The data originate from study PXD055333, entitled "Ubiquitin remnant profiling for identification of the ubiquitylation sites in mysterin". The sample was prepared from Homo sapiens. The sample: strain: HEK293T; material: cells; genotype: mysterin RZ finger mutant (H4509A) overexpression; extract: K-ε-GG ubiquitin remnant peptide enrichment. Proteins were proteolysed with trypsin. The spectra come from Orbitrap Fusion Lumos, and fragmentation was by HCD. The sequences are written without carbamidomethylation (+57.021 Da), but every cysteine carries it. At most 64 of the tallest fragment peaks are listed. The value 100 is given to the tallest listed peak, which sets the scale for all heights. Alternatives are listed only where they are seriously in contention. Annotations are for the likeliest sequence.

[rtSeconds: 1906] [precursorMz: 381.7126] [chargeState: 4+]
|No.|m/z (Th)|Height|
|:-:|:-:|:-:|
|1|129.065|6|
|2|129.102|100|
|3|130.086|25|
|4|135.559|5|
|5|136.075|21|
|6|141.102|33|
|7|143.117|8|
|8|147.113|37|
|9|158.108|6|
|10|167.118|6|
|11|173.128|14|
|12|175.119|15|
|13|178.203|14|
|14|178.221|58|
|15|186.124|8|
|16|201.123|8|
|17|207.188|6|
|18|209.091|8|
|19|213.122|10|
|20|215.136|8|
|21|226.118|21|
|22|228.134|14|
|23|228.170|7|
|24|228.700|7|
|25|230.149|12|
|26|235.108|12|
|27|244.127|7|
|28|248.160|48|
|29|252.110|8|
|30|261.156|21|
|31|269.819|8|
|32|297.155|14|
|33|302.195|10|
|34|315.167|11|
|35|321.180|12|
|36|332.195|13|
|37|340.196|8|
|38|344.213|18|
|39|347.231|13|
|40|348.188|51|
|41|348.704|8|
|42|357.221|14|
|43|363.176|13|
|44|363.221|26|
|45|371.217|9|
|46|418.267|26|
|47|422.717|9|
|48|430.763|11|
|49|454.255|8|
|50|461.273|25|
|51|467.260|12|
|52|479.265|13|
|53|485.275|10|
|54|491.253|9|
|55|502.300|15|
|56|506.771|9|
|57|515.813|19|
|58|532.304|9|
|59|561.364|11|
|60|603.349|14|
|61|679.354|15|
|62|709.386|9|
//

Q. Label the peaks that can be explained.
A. 147.11 -> y1; 261.16 -> y2; 348.19 -> y3; 461.27 -> y4; 532.30 -> y5; 603.35 -> y6; 321.18 -> y11^4; 679.35 -> b6; 129.10 -> y1-H2O; 130.09 -> y1-NH3; 244.13 -> y2-NH3; 226.12 -> b2-NH3; 363.18 -> b3-NH3; 297.16 -> int(ISN-H2O); 315.17 -> int(ISN)

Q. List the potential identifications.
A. KNHLEGK[+114.0429]AAISNK, probability 0.98